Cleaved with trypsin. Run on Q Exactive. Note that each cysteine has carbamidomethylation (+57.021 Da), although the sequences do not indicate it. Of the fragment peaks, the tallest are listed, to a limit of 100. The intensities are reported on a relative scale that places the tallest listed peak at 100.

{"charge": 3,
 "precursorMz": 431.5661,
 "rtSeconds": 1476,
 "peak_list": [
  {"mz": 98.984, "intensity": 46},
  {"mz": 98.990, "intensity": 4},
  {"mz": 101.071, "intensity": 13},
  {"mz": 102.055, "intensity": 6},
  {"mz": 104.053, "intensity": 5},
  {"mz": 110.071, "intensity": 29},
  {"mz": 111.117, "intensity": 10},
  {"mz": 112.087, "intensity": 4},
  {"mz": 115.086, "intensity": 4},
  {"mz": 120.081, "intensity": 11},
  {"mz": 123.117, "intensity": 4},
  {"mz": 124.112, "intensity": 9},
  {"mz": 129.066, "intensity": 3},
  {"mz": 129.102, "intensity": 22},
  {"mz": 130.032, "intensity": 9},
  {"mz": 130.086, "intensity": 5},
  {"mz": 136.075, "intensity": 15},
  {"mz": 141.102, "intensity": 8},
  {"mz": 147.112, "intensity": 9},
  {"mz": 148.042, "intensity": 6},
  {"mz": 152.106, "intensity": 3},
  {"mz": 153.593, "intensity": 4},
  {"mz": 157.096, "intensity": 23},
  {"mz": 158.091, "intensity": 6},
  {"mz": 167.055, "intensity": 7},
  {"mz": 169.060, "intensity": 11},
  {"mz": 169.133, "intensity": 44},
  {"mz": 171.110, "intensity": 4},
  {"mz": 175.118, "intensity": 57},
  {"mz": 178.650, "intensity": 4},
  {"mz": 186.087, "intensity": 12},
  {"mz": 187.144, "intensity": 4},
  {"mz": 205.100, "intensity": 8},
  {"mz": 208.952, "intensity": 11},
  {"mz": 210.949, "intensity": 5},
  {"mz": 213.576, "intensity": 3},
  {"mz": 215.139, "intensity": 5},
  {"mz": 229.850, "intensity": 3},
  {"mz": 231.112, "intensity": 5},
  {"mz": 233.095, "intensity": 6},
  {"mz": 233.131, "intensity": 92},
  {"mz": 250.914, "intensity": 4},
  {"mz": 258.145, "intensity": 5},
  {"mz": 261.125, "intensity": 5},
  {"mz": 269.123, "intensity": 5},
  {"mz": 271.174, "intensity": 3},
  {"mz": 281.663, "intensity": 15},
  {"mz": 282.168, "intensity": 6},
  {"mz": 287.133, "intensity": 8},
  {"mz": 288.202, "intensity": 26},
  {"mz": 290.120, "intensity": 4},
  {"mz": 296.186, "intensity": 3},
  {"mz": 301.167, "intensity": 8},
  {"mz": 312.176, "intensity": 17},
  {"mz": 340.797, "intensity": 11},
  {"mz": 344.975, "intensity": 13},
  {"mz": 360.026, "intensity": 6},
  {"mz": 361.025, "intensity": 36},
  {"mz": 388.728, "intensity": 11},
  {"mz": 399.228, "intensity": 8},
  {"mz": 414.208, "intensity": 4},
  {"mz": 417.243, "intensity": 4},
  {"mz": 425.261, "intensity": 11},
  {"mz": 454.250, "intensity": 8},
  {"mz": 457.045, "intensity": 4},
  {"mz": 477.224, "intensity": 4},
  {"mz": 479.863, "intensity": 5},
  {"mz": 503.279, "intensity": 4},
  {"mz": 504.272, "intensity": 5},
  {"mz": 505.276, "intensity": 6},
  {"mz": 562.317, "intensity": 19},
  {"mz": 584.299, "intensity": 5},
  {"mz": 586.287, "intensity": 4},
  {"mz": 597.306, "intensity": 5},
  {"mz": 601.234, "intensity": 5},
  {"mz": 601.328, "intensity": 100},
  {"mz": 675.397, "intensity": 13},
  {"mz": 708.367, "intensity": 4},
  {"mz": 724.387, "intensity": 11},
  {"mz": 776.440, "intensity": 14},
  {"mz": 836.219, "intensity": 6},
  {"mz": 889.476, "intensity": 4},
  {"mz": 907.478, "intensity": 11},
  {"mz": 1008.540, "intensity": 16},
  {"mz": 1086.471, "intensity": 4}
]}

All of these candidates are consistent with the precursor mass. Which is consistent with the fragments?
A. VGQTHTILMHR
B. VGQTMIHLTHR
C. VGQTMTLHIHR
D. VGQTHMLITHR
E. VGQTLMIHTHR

Answer: C

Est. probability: 0.99
Peak labels: 175.12 y1, 312.18 y2, 425.26 y3, 562.32 y4, 281.66 y4^2, 675.40 y5, 776.44 y6, 388.73 y6^2, 907.48 y7, 454.25 y7^2, 1008.54 y8, 597.31 y10^2, 157.10 b2, 158.09 y1-17, 889.48 y7-18, 129.10 a2, 269.12 GQT-18 internal, 287.13 GQT internal, 101.07 Q immonium, 104.05 M immonium, 110.07 H immonium, 112.09 R-17 immonium